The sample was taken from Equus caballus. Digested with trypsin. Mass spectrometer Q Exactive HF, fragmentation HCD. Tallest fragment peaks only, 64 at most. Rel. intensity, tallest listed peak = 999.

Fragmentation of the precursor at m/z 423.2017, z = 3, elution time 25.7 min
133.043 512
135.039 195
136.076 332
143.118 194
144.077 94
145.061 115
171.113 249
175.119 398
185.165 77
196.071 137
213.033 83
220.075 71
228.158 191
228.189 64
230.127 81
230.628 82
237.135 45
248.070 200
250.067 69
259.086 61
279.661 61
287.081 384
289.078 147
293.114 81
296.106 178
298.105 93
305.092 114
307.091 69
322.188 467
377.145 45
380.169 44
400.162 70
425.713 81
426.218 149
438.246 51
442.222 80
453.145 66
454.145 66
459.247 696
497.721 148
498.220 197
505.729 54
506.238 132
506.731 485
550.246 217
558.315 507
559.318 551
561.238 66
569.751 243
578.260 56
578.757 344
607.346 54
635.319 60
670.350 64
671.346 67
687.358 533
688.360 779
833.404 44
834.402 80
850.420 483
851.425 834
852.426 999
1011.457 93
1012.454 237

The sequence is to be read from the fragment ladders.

For the precursor at m/z 423.2017 in charge state 3+, the neutral mass is 1266.583 Da.

y series (read from the C-terminus; start 19.018, water plus a proton):
y1 175.119: +156.101 = R
y2 322.188: +147.069 = F
y3 459.247: +137.059 = H
y4 558.315: +99.068 = V
y5 687.358: +129.043 = E
y6 850.420: +163.062 = Y
From the last y ion to the whole peptide (MH+): 417.17 = a gap of unknown composition

Reading, N- to C-terminus: [gap 417.17]YEVHFR (unresolved stretches are given as masses).

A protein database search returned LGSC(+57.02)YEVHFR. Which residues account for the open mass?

- LGSC(+57.02): calculated 417.168, observed 417.17
Peptide mass: 1266.582 Da (calculated).

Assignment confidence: high
Annotation: 133.043 -> imm(C(cam)), 136.076 -> imm(Y), 143.118 -> a(2), 171.113 -> b(2), 175.119 -> y(1), 230.127 -> y(3)^2, 279.661 -> y(4)^2, 287.081 -> int GSC(+57.02)-H2O, 305.092 -> int GSC(+57.02), 322.188 -> y(2), 400.162 -> b(4)-H2O, 425.713 -> y(6)^2, 442.222 -> y(3)-NH3, 453.145 -> int C(+57.02)YE, 459.247 -> y(3), 505.729 -> y(7)^2, 558.315 -> y(4), 687.358 -> y(5), 850.420 -> y(6)